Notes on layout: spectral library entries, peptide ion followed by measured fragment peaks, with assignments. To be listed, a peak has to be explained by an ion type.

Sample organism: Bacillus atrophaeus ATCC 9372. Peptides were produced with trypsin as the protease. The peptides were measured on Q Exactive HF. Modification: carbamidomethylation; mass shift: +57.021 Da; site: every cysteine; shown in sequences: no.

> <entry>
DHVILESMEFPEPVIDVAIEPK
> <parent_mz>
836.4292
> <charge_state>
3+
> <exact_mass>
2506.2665
m/z (Th),Abundance,label
197.128,23,int(PV)
199.107,25,int(PE-CO)
215.138,19,int(LE-CO)
227.102,49,int(PE)
243.133,17,int(LE)
244.164,23,y2+
253.093,15,b2+
352.161,41,b3+
355.196,10,y3-H2O+
425.237,18,int(PVID)
463.231,14,b8++
465.244,34,b4+
540.816,36,y10++
557.327,15,y5+
578.326,24,b5+
595.344,14,int(PVIDVA)
653.865,14,y12++
656.395,14,y6+
707.373,49,b6+
771.415,20,y7+
776.393,31,b7-H2O+
794.403,32,b7+
884.508,36,y8+
907.433,28,b8-H2O+
925.429,17,b8+
983.576,11,y9+
1054.489,86,b9+
1080.632,100,y10+
1201.563,36,b10+
1209.654,14,y11+
1306.729,47,y12+
$$$$
P(correct): 99%

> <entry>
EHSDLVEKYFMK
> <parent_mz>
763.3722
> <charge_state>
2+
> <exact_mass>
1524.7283
m/z (Th),Abundance,label
110.072,59,imm(H)
120.081,28,imm(F)
129.102,91,y1-H2O+
130.086,42,y1-NH3+
136.074,24,imm(Y)
147.113,39,y1+
249.098,87,b2-H2O+
267.108,100,b2+
278.155,33,y2+
469.164,24,b4+
564.237,40,b5-H2O+
588.286,32,y4+
681.316,32,b6+
716.374,35,y5+
754.363,65,precursor-H2O++
845.414,26,y6+
944.503,28,y7+
1172.604,41,y9+
1259.627,77,y10+
$$$$
P(correct): 99%

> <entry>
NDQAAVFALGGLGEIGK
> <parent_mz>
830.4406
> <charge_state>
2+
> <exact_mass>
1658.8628
m/z (Th),Abundance,label
120.081,7,imm(F)
129.102,8,y1-H2O+
147.112,6,y1+
200.103,10,int(QA)
204.134,25,y2+
230.076,19,b2+
244.092,11,int(DQ)
271.139,8,int(QAA)
300.155,4,int(LGE)
315.129,9,int(DQA)
317.217,21,y3+
340.123,7,b3-H2O+
341.107,12,b3-NH3+
358.134,50,b3+
370.207,4,int(QAAV)
411.160,5,b4-H2O+
412.142,14,b4-NH3+
429.172,42,b4+
446.259,8,y4+
482.194,6,b5-H2O+
483.180,21,b5-NH3+
500.206,30,b5+
503.281,30,y5+
571.282,5,a6+
581.267,5,b6-H2O+
582.252,12,b6-NH3+
599.273,11,b6+
616.360,9,y6+
673.387,25,y7+
729.314,5,b7-NH3+
730.409,77,y8+
817.379,4,b8+
843.492,37,y9+
914.529,47,y10+
1061.596,100,y11+
1160.663,41,y12+
1231.700,37,y13+
1302.738,19,y14+
$$$$
P(correct): 99%